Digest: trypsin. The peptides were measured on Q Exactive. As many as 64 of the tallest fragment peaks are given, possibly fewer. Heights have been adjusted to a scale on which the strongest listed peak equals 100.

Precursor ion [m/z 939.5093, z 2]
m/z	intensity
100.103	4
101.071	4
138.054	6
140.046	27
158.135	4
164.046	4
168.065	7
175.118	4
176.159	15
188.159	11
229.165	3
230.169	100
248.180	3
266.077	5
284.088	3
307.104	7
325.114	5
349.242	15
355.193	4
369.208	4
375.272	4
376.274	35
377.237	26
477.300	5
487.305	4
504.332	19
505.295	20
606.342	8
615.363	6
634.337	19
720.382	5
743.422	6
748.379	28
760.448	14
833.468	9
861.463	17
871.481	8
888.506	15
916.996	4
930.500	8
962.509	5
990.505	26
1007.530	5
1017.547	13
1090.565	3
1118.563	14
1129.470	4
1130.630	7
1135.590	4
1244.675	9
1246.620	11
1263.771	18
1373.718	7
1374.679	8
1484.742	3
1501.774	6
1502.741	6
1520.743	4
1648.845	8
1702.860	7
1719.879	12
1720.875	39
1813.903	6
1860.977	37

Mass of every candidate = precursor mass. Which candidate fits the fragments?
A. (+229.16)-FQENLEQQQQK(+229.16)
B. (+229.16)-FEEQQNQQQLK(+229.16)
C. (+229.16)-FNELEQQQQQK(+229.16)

A fits best. A count of matched b and y ions gives 19 for A, 4 for B and 11 for C.

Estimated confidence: 99%
Fragment annotation:
101.071 → imm(Q)
230.169 → intact tag
349.242 → a1
376.274 → y1
377.237 → b1
477.300 → a2
487.305 → y2-NH3
504.332 → y2
505.295 → b2
606.342 → a3
615.363 → y3-NH3
634.337 → b3
720.382 → a4
743.422 → y4-NH3
748.379 → b4
760.448 → y4
833.468 → a5
861.463 → b5
871.481 → y5-NH3
888.506 → y5
930.500 → precursor-H2O++
962.509 → a6
990.505 → b6
1017.547 → y6
1090.565 → a7
1118.563 → b7
1130.630 → y7
1244.675 → y8
1246.620 → b8
1373.718 → y9
1374.679 → b9
1501.774 → y10
1502.741 → b10